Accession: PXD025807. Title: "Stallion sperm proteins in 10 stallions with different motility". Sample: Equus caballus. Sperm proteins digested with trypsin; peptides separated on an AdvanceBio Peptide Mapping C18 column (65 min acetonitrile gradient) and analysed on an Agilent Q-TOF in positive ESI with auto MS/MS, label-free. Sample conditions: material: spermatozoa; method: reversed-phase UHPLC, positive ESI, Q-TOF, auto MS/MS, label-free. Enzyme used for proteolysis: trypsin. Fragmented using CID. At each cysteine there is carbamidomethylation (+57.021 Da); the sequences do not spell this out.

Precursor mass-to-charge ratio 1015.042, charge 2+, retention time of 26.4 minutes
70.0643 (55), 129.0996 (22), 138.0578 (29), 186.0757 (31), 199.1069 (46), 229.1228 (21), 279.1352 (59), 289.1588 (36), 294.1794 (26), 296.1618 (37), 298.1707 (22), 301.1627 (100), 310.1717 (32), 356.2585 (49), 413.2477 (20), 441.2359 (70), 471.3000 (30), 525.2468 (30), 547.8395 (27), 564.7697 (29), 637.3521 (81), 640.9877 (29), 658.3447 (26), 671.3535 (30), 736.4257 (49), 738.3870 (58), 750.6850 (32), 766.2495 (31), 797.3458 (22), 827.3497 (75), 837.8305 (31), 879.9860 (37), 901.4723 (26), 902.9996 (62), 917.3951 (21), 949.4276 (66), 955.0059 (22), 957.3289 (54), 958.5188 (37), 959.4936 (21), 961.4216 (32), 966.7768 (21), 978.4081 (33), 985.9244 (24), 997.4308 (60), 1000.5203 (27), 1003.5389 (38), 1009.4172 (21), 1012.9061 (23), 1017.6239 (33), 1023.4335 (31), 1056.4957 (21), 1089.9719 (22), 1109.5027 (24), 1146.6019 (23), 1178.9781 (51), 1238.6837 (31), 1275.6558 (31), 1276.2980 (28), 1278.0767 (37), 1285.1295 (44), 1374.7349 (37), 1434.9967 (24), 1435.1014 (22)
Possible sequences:
1. [+42.0106]-ALDVLTVEPLHQGPDINR (prob. 0.90)
Backbone bonds with an ion: 8 of 17 | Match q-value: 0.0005 | Source protein: Dynein regulatory complex protein 10 (IQCD, A0A9L0TCF9) | Protein positions: 2-19 | Observed mass: 2028.069 Da
Interpreted peaks: imm P (70.0643); y(2) (289.1588); b(4) (441.2359); b(6)-H2O (637.3521); y(6) (671.3535); b(7)-H2O (736.4257); y(13)^2+ (738.3870); y(17)^2+ (958.5188); y(10) (1146.6019); y(11) (1275.6558); y(12) (1374.7349)